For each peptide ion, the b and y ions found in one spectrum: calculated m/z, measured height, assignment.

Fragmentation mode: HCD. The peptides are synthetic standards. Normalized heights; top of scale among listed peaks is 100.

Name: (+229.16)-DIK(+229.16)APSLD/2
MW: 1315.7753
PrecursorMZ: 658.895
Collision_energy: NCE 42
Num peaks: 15
247.13 6 y2
334.16 3 y3
345.20 100 b1
431.21 17 y4
443.79 59 b4^2
458.28 42 b2
492.32 12 b5^2
502.25 5 y5
535.83 54 b6^2
592.38 9 b7^2
815.54 9 b3
859.51 9 y6
886.58 6 b4
972.59 9 y7
1070.66 1 b6

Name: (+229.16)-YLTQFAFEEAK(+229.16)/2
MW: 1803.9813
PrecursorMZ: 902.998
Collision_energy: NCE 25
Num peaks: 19
376.28 76 y1
393.23 97 b1
447.31 96 y2
506.32 100 b2
576.36 58 y3
607.37 53 b3
705.40 38 y4
706.88 2 y10^2
735.42 54 b4
852.47 44 y5
882.49 43 b5
923.50 47 y6
953.53 34 b6
1070.57 29 y7
1100.60 10 b7
1198.63 11 y8
1229.64 10 b8
1299.68 13 y9
1358.68 5 b9

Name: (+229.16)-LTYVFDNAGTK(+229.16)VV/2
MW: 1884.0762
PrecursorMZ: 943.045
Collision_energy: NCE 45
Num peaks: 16
343.25 97 b1
444.30 100 b2
574.41 13 y3
607.37 63 b3
675.46 6 y4
706.43 27 b4
732.48 10 y5
803.52 5 y6
853.50 6 b5
917.56 6 y7
968.53 16 b6
1032.59 1 y8
1082.57 6 b7
1153.61 2 b8
1179.66 1 y9
1210.63 2 b9

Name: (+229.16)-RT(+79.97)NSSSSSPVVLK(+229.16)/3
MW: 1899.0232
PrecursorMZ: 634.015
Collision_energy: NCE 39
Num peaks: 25
193.64 3 b1^2
284.15 9 b2^2
341.17 6 b3^2
344.25 5 y4^2
376.28 84 y1
384.68 7 b4^2
386.27 5 b1
392.78 4 y5^2
428.20 3 b5^2
471.72 3 b6^2
489.36 100 y2
515.23 2 b7^2
558.75 3 b8^2
567.29 4 b2
588.43 87 y3
607.27 1 b9^2
656.81 6 b10^2
681.33 1 b3
687.50 22 y4
706.34 2 b11^2
784.55 28 y5
871.58 3 y6
958.61 2 y7
1045.65 2 y8
1333.75 1 y11

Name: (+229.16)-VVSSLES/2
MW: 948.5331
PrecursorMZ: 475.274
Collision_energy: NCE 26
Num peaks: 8
106.05 17 y1
235.09 10 y2
329.24 5 b1
428.31 5 b2
515.34 7 b3
602.37 87 b4
715.46 100 b5
844.50 18 b6

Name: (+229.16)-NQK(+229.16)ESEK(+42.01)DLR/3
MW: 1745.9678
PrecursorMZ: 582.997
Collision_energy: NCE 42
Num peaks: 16
175.12 26 y1
288.20 100 y2
344.21 6 b1
415.27 4 b3^2
472.27 4 b2
479.79 8 b4^2
523.31 3 b5^2
573.34 4 y4
587.83 9 b6^2
638.36 1 y8^2
672.88 4 b7^2
702.38 2 y5
730.39 35 b8^2
786.94 3 b9^2
789.41 4 y6
918.45 1 y7

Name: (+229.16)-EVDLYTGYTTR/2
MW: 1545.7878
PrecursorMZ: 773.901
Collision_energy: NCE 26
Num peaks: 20
175.12 23 y1
276.17 5 y2
359.21 39 b1
377.21 3 y3
458.28 17 b2
540.28 2 y4
573.31 100 b3
597.30 5 y5
686.39 19 b4
698.35 12 y6
849.46 23 b5
861.41 17 y7
950.50 14 b6
974.49 90 y8
1007.52 19 b7
1089.52 26 y9
1170.59 16 b8
1188.59 31 y10
1271.64 10 b9
1372.68 9 b10